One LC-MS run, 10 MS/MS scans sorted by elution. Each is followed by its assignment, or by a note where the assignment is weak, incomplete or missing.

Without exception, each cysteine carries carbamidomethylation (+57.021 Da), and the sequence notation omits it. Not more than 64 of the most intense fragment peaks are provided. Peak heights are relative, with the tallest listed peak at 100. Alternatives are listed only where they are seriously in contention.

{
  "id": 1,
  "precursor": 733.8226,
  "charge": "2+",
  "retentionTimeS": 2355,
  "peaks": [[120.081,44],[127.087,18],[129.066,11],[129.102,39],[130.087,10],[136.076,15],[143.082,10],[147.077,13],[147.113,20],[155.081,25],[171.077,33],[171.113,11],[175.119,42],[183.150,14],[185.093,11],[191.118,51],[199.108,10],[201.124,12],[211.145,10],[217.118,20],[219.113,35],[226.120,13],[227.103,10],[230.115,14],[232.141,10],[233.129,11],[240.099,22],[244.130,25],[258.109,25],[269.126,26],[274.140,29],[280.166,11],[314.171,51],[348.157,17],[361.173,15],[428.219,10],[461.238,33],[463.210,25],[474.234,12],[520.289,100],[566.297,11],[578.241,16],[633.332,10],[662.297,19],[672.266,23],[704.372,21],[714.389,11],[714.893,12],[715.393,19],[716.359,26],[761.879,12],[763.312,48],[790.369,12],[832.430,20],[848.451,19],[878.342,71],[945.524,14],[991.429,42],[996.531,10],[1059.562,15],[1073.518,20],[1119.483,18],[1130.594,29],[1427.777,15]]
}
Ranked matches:
  AFEQLN[Deamidated]GQDCAGR: near certain
Precursor mass error: +3.4 ppm
Share of listed intensity explained: 29%
Backbone bonds with an ion: 9 of 12
Source protein: Nuclear localization sequence binding protein (NSR1, A0ABP0C0G6)
Measured neutral mass: 1465.631 Da
Peak assignments: y1 (175.119), y2 (232.141), y4 (463.210), y5 (578.241), y7 (763.312), y8 (878.342), y9 (991.429), y10 (1119.483), b2 (219.113), b3 (348.157), a2 (191.118), Imm-F (120.081)

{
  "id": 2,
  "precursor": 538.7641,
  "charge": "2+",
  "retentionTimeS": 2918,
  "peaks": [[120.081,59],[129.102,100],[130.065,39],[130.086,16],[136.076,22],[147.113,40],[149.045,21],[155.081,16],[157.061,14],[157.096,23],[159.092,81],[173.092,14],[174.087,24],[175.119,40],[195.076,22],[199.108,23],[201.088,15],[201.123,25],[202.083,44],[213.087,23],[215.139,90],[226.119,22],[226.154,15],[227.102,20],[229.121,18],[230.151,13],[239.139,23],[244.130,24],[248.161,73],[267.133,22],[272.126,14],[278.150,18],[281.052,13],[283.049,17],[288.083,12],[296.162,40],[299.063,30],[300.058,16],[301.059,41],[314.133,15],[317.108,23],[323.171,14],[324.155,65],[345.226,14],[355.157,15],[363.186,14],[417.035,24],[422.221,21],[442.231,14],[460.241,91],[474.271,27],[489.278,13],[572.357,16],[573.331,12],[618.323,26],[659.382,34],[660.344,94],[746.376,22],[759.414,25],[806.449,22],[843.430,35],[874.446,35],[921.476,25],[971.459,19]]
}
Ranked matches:
  NSDVWEVAR isolated at M+1: near certain
Share of listed intensity explained: 22%
Backbone bonds with an ion: 6 of 8
Measured neutral mass: 1075.514 Da (M+1 peak)
Peak assignments: y1 (175.119), y3 (345.226), y4 (474.271), y5 (660.344), y6 (759.414), y7 (874.446), b2 (202.083), b3 (317.108), y4-NH3^2 (229.121), a2 (174.087), Imm-W (159.092)

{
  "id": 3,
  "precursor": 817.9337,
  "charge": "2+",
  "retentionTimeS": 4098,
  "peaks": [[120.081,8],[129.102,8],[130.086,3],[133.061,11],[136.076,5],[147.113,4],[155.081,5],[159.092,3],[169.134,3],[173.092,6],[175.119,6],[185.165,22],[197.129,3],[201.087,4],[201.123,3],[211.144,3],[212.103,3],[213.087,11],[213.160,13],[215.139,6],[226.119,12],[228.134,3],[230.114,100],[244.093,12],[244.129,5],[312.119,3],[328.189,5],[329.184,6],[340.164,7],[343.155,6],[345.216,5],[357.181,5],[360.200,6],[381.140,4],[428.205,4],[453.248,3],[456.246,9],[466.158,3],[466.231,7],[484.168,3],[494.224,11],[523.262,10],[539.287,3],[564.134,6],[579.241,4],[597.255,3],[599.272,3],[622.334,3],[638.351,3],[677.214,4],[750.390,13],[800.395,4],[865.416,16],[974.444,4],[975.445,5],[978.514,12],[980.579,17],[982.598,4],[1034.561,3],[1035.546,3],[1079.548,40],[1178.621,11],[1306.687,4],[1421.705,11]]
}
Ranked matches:
  VIDQVTLDQVYGGAR isolated at M+1: near certain
Share of listed intensity explained: 37%
Backbone bonds with an ion: 11 of 14
Measured neutral mass: 1633.853 Da (M+1 peak)
Peak assignments: y1 (175.119), y4 (360.200), y5 (523.262), y6 (622.334), y7 (750.390), y8 (865.416), y9 (978.514), y10 (1079.548), y11 (1178.621), y12 (1306.687), y13 (1421.705), b2 (213.160), b3 (328.189), b4 (456.246), b6-H2O (638.351), a2 (185.165), internal QVT (329.184), internal IDQ (357.181), Imm-Y (136.076)

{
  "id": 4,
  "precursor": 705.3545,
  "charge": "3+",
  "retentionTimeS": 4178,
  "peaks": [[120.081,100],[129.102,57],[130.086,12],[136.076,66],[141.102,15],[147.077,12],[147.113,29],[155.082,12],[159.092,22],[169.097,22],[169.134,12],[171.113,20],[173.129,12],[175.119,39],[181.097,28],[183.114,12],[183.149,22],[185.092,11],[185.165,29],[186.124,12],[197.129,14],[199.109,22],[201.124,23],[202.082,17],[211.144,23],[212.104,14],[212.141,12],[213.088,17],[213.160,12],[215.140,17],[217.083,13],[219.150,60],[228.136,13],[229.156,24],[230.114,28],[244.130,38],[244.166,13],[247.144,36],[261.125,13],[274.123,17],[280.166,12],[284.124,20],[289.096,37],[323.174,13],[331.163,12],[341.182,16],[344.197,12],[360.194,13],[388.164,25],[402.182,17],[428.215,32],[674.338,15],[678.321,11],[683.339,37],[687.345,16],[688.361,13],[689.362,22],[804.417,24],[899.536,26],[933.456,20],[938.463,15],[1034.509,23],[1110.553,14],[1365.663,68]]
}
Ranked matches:
  FVICQVPAYTEGEDSLRK isolated at M+2: very likely
Share of listed intensity explained: 40%
Backbone bonds with an ion: 7 of 17
Measured neutral mass: 2113.042 Da (M+2 peak)
Peak assignments: y1 (147.113), y7 (804.417), y8 (933.456), y9 (1034.509), y12^2 (683.339), b2 (247.144), b12 (1365.663), y1-H2O (129.102), y1-NH3 (130.086), y12-H2O^2 (674.338), a2 (219.150), internal CQV (388.164), internal ICQ (402.182), Imm-F (120.081), Imm-Y (136.076)

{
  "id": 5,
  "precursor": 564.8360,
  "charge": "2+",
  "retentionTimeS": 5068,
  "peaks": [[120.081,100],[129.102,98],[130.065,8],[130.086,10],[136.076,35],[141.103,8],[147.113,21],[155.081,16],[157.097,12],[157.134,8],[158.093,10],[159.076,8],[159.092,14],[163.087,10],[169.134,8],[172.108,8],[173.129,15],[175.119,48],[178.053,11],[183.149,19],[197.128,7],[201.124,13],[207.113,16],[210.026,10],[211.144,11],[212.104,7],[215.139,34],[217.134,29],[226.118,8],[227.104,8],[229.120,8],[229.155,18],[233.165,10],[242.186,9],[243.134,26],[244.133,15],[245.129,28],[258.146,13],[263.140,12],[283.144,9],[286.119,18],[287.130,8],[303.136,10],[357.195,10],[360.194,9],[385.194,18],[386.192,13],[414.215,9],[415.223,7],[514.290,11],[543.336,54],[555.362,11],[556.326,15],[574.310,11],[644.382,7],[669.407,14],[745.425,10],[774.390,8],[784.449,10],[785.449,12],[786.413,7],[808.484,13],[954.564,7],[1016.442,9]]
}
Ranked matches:
  [Carbamyl]-FIRNPLLGR: toss-up
Measured neutral mass: 1127.657 Da
Peak assignments: y1 (175.119), y5 (555.362), y6 (669.407), b4 (574.310), b6 (784.449), b8 (954.564), y1-NH3 (158.093), y7-NH3 (808.484), a1 (163.087), p-NH3^2 (556.326), Imm-F (120.081)

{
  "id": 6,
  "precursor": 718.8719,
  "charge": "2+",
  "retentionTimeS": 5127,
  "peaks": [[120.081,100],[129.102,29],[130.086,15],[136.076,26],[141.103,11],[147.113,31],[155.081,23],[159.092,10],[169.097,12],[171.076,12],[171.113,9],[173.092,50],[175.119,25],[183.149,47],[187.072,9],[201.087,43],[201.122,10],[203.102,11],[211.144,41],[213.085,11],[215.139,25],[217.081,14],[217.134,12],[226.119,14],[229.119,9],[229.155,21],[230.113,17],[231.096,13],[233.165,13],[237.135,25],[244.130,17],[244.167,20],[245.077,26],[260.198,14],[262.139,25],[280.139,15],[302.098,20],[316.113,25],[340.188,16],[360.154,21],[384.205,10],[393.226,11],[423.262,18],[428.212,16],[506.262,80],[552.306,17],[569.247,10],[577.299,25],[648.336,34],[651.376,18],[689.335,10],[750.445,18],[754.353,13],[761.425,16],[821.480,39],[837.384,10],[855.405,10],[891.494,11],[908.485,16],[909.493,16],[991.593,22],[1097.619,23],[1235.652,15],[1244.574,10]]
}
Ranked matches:
  AEDEGLAVVEYLK isolated at M+1: near certain
Share of listed intensity explained: 30%
Backbone bonds with an ion: 10 of 12
Measured neutral mass: 1435.729 Da (M+1 peak)
Peak assignments: y1 (147.113), y2 (260.198), y3 (423.262), y4 (552.306), y5 (651.376), y6 (750.445), y7 (821.480), y9 (991.593), y11 (1235.652), b2 (201.087), b3 (316.113), y1-H2O (129.102), y1-NH3 (130.086), a2 (173.092), internal DEG (302.098), Imm-Y (136.076)

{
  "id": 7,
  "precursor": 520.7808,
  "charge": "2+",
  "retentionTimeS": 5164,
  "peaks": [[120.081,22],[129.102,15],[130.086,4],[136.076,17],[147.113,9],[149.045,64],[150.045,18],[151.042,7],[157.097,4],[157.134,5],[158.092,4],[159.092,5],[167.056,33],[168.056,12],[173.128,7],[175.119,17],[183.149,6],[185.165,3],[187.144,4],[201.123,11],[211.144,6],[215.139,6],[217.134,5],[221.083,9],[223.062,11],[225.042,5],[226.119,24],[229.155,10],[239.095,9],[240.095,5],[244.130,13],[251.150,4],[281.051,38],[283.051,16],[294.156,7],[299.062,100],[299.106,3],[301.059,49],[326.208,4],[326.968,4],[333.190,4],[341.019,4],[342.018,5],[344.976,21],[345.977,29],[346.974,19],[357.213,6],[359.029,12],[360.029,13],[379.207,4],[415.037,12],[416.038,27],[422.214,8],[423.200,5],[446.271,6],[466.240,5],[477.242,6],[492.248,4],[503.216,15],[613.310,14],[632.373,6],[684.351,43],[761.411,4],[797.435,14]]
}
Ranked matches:
  [Carbamyl]-SLIAFYQR: very likely
Precursor mass error: +1.9 ppm
Share of listed intensity explained: 20%
Backbone bonds with an ion: 5 of 7
Measured neutral mass: 1039.547 Da
Peak assignments: y1 (175.119), y3 (466.240), y4 (613.310), y5 (684.351), y6 (797.435), b2 (244.130), b3 (357.213), y1-NH3 (158.092), b2-H2O (226.119), Imm-F (120.081), Imm-Y (136.076)

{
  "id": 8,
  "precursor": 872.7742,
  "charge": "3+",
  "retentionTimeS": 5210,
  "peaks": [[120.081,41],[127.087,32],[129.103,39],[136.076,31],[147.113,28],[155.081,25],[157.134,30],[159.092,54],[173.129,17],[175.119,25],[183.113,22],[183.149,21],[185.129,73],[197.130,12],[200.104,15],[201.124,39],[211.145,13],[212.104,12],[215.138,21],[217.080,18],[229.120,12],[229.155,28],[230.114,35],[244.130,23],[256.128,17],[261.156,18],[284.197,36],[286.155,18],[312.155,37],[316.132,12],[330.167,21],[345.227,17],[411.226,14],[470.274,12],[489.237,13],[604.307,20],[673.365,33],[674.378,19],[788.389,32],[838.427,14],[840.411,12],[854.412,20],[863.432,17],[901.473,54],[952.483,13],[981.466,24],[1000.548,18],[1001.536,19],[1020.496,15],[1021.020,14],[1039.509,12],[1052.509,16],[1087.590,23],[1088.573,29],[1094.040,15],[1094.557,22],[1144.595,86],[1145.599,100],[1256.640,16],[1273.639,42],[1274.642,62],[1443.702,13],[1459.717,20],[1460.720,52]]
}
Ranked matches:
  LSEVFSTITGHNTYLNGQLETYK isolated at M+1: very likely
Share of listed intensity explained: 21%
Backbone bonds with an ion: 9 of 22
Source protein: RasGAP protein (gap1, A0ABP0BPC3)
Measured neutral mass: 2615.301 Da (M+1 peak)
Peak assignments: y1 (147.113), y3 (411.226), y7 (838.427), y8 (952.483), y12 (1443.702), y18^2 (1020.496), y19^2 (1094.040), b2 (201.124), b3 (330.167), y1-H2O (129.103), b2-H2O (183.113), b3-H2O (312.155), a2 (173.129), Imm-F (120.081), Imm-Y (136.076)

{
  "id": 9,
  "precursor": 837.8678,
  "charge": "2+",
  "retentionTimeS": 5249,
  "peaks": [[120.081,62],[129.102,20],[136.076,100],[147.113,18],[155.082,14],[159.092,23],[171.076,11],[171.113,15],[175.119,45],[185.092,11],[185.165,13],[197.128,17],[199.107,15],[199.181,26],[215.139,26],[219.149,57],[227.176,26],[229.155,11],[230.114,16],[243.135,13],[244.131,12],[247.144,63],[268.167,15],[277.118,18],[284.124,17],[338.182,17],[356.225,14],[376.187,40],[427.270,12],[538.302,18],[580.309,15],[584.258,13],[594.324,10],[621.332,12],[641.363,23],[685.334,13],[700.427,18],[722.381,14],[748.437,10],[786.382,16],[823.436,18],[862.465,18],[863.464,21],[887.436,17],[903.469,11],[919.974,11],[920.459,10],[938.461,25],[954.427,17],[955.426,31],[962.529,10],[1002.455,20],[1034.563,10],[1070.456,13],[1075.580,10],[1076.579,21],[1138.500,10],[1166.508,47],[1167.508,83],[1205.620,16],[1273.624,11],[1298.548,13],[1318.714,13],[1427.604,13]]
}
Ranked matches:
  VFEMPDGYNQMWR isolated at M+2: toss-up
  VFEMPDGYN[Deamidated]QMWR isolated at M+1: long shot
Measured neutral mass: 1673.721 Da (M+2 peak)
Peak assignments, assuming the first: y1 (175.119), y7 (954.427), y9 (1166.508), b2 (247.144), b3 (376.187), a2 (219.149), Imm-F (120.081), Imm-Y (136.076), Imm-W (159.092), y7 iso1 (955.426), y9 iso1 (1167.508)

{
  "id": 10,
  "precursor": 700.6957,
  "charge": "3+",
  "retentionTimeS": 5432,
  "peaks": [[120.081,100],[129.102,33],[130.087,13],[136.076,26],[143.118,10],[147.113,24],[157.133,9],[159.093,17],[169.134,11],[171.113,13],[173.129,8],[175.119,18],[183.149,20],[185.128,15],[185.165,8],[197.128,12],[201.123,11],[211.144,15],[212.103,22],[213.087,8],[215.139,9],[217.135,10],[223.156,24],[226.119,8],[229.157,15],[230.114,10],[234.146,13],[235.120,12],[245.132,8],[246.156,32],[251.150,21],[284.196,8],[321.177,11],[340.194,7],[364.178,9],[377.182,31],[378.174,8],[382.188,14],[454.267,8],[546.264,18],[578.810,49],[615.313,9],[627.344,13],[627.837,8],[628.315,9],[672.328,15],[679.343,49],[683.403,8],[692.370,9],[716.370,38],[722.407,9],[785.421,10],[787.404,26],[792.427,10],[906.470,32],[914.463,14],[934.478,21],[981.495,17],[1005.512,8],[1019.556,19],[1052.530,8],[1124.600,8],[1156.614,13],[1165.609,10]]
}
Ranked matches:
  IGLLDTHACLAFAGLNADAR isolated at M+1: near certain
Share of listed intensity explained: 32%
Backbone bonds with an ion: 10 of 19
Source protein: Proteasome subunit alpha type (PRE6, A0ABP0AMT3)
Measured neutral mass: 2099.065 Da (M+1 peak)
Peak assignments: y1 (175.119), y2 (246.156), y5 (546.264), y7 (716.370), y8 (787.404), y9 (934.478), y10 (1005.512), b2 (171.113), b3 (284.196), b9 (981.495), b11 (1165.609), b13^2 (692.370), y6-H2O^2 (321.177), a2 (143.118), Imm-F (120.081)

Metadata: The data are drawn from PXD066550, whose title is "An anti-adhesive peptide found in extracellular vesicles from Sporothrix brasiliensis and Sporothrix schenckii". Taxon: Sporothrix sp. Enzyme used for proteolysis: trypsin. These are HCD spectra acquired on Orbitrap Exploris 480.